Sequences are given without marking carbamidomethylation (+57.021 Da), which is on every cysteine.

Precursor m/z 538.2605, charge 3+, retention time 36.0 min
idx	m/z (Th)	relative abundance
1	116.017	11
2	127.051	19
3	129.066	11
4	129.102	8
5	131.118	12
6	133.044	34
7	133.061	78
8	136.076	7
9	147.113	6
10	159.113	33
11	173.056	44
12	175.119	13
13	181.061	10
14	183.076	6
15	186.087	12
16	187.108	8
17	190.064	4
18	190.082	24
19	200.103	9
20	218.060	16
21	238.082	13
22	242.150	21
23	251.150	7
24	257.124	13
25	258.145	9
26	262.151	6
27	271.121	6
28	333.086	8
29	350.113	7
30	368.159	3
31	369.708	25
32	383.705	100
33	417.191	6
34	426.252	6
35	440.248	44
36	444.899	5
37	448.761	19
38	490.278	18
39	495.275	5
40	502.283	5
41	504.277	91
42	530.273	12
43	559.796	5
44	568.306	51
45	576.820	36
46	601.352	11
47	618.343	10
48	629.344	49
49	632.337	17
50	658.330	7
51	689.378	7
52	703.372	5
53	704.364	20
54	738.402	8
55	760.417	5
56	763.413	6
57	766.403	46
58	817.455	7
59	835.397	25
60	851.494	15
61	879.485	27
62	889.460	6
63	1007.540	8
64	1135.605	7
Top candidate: MREIVHLQAGQCGN
Certainty: 0.50
Not ruled out: MREIVHIQAGQCGN (0.50)
Precursor neutral mass: 1611.760 Da
Marked peaks, taking the likeliest candidate: 133.061 y1 | 190.082 y2 | 350.113 y3 | 417.191 b3 | 530.273 b4 | 629.344 b5 | 766.403 b6 | 383.705 b6^2 | 879.485 b7 | 440.248 b7^2 | 1007.540 b8 | 504.277 b8^2 | 1135.605 b10 | 568.306 b10^2 | 632.337 b11^2 | 173.056 y2-NH3 | 333.086 y3-NH3 | 271.121 b2-NH3 | 495.275 b8-H2O^2 | 559.796 b10-NH3^2 | 502.283 a4 | 601.352 a5 | 851.494 a7 | 129.066 internal AG | 186.087 internal GQ | 190.064 internal CG-CO | 200.103 internal QA | 218.060 internal CG | 242.150 internal LQ | 251.150 internal HL | 257.124 internal QAG | 133.044 immonium C(cam)

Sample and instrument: The biological material was derived from Felis catus. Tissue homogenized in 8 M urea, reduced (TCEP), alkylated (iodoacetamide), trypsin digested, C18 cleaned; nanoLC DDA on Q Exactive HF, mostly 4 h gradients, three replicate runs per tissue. Proteolysis was carried out with trypsin. Setup: Q Exactive HF, HCD.